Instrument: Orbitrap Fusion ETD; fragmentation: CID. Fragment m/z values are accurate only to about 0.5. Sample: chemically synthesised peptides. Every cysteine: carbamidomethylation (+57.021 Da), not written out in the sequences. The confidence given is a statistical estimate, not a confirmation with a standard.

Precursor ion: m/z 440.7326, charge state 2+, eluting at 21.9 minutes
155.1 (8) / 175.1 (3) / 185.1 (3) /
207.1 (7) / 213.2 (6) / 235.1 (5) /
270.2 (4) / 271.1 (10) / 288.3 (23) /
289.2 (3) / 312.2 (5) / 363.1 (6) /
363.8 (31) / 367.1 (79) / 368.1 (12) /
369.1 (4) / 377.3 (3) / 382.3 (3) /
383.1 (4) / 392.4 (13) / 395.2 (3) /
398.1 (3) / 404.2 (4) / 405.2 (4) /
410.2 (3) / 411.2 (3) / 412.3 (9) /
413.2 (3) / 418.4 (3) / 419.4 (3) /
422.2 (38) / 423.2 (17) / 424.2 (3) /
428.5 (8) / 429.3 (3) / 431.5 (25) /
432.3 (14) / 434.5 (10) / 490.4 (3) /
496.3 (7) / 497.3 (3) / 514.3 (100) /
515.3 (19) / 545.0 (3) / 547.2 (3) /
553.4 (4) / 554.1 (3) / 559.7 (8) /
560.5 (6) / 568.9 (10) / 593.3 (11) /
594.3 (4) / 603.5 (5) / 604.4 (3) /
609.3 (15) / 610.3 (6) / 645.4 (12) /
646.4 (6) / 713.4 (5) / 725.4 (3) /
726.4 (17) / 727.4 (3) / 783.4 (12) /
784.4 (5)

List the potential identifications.
PGPDPELR (confidence 98%)

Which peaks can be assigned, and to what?
155.1 (b2), 175.1 (y1), 270.2 (y2-H2O), 271.1 (y2-NH3), 288.3 (y2), 363.8 (y6^2+), 367.1 (b4), 368.1 (b4 isotope), 392.4 (y7^2+), 496.3 (y4-H2O), 514.3 (y4), 515.3 (y4 isotope), 593.3 (b6), 594.3 (b6 isotope), 726.4 (y6), 727.4 (y6 isotope), 783.4 (y7), 784.4 (y7 isotope)

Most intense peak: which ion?
The signal at m/z 514.3 is annotated y4: the last 4 residues (PELR), charge 1+.

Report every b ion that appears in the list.
b2, b4 and b6.

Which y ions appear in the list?
y1, y2, y4, y6 and y7.